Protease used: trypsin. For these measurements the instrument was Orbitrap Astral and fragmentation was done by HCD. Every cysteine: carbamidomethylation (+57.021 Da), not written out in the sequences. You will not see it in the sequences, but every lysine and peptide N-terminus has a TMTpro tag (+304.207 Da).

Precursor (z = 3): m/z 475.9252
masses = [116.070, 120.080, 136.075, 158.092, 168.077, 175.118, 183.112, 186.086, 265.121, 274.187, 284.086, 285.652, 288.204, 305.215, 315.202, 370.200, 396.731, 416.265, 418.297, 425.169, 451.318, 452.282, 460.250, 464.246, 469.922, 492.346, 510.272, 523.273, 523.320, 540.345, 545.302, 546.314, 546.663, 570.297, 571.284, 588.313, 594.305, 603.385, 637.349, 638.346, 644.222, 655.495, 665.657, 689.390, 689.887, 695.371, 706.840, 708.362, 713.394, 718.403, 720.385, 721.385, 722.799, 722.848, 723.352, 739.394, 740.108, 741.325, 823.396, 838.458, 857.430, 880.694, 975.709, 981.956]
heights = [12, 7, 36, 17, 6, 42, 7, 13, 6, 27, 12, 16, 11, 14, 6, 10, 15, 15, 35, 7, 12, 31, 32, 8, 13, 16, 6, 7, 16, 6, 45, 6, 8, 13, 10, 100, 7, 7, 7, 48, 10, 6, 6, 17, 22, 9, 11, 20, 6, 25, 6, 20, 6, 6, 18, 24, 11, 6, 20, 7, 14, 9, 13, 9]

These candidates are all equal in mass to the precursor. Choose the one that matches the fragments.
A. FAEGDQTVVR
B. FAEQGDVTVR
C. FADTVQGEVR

C fits best. Compare the matched b and y ions: 4 for A, 4 for B and 9 for C.

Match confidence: 99%
Interpreted peaks: 120.080 (F immonium), 158.092 (y_1-17), 175.118 (y_1), 186.086 (int QG), 274.187 (y_2), 285.652 (y_5-18^2), 305.215 (whole tag), 452.282 (b_1), 460.250 (y_4), 469.922 (precursor-18^3), 523.320 (b_2), 570.297 (y_5-18), 571.284 (y_5-17), 588.313 (y_5), 638.346 (b_3), 721.385 (b_4-18), 739.394 (b_4), 838.458 (b_5)